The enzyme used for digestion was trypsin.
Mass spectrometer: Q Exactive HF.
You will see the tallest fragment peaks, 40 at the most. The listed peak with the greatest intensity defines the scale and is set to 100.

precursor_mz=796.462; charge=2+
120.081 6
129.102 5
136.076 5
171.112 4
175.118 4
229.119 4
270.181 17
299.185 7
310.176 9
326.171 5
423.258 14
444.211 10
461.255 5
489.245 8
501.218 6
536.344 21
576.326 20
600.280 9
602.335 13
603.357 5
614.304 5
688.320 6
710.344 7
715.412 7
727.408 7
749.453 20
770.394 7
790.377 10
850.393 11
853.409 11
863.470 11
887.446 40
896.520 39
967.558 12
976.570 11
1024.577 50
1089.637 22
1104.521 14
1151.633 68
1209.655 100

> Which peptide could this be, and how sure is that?
VGLLGQGAFGGVILYK 0.99

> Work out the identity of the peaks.
1209.66 y12, 1024.58 y10, 896.52 y8, 536.34 y4, 749.45 y7, 270.18 b3, 423.26 y3, 967.56 y9, 310.18 y2, 120.08 immonium F, 136.08 immonium Y, 129.10 a2, 171.11 int. GL